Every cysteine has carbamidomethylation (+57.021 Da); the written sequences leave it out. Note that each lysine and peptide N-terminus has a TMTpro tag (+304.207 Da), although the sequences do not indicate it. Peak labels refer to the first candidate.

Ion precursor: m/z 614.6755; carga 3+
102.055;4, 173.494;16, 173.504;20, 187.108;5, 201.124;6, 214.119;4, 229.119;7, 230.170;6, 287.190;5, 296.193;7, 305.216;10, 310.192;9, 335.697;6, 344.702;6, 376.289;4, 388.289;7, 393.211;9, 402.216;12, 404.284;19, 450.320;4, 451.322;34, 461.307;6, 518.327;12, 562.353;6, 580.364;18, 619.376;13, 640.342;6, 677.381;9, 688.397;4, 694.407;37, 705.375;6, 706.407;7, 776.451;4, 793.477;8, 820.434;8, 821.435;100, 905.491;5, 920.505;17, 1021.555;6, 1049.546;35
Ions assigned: 451.322 [y1], 580.364 [y2], 694.407 [y3], 793.477 [y4], 404.284 [b1], 461.307 [b2], 518.327 [b3], 619.376 [b4], 706.407 [b5], 821.435 [b6], 920.505 [b7], 1049.546 [b8], 562.353 [y2-H2O], 677.381 [y3-NH3], 776.451 [y4-NH3], 905.491 [y5-NH3], 688.397 [b5-H2O], 376.289 [a1], 1021.555 [a8], 201.124 [internal VE-CO], 214.119 [internal VN], 229.119 [internal VE], 102.055 [E immonium], 305.216 [cleaved tag]
Candidate peptides:
1. VGGTSDVEVNEK (very strong, 99%)
Modified residues: only the fixed ones; Error: +1.0 ppm; Matched intensity: 74%; Backbone bonds with an ion: 11 of 11; Species: Mus musculus; Measured neutral mass: 1841.005 Da; Order not fixed by the main ion series: none

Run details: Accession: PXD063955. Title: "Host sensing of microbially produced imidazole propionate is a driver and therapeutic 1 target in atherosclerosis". The sample was prepared from Mus musculus. Proteins were subjected to digestion with trypsin. Fragmentation was carried out by HCD, with Orbitrap Fusion as the instrument.